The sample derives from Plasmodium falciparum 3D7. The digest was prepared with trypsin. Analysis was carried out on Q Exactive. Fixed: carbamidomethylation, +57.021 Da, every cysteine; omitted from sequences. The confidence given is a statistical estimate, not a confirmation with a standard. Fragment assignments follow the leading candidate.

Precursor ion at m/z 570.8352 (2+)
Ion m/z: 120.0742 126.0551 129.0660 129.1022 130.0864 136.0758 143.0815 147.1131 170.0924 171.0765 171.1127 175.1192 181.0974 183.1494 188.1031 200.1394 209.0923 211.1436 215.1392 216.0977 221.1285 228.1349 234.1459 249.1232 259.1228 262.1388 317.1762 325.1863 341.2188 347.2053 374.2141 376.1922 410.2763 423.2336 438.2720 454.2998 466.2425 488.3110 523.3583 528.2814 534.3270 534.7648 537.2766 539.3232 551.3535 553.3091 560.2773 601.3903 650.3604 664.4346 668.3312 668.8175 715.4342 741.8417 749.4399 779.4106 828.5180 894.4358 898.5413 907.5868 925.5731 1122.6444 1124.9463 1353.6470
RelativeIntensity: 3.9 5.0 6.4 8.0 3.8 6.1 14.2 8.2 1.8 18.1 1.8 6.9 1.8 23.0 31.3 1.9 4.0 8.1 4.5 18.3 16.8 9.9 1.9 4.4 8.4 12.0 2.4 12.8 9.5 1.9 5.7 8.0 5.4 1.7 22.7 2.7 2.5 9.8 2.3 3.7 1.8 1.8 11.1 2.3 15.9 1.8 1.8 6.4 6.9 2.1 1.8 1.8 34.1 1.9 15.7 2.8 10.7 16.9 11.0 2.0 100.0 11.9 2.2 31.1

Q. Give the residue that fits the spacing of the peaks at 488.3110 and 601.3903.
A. That is a gap of 113.0793, so it matches leucine or isoleucine (L/I) (residue mass 113.0841).

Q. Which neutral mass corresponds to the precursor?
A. The expression (m/z − 1.00728) × 2 evaluates to 1139.656 Da.

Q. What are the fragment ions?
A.
129.1022	y1-H2O
130.0864	y1-NH3
147.1131	y1
188.1031	a2
216.0977	b2
262.1388	y2
325.1863	internal-PIN
341.2188	internal-INL
438.2720	internal-PINL
454.2998	internal-INLI
488.3110	y4
551.3535	internal-PINLI
601.3903	y5
664.4346	internal-PINLII
715.4342	y6
828.5180	y7
925.5731	y8

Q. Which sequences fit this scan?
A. NTPINLIIDK [almost certain]
Probably mixed in: TFDEIASGFR, 2+, precursor 571.78. Ions: y1 175.1192, b2 249.1232, y4 466.2425, y5 537.2766, y6 650.3604, y8 894.4358